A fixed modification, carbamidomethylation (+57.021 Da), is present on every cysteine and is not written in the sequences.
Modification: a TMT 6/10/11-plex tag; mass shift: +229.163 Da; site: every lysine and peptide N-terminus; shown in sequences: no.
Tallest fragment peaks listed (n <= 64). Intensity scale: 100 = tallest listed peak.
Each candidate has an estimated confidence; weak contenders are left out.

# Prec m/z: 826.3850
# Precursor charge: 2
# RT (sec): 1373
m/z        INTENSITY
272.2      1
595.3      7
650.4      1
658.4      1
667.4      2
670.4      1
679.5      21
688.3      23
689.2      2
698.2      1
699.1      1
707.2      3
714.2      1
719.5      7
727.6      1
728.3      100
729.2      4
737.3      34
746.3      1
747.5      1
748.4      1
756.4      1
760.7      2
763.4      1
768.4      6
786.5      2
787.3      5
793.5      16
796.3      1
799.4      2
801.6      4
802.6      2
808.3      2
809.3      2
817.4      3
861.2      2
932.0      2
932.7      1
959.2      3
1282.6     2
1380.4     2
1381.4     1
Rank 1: S[Phospho]RS[Phospho]RT[Phospho]PLLPR
How sure: low, 50%
Measured neutral mass: 1650.755 Da
Fragment annotation: y2 at 272.2 | y5 at 595.3 | b8 at 1380.4 | b5-H3PO4 at 959.2 | b8-H3PO4 at 1282.6 | precursor-H2O²⁺ at 817.4 | b8+i at 1381.4

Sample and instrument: Derived from Homo sapiens. The sample: strain: HEK293T; material: cells; extract: phosphopeptide enrichment (Fe-NTA); fraction: 3. The protein sample was treated with trypsin for digestion. Precursors were fragmented using CID; instrument: Orbitrap Fusion Lumos. Fragment masses are of low resolution, good to about 0.5 m/z.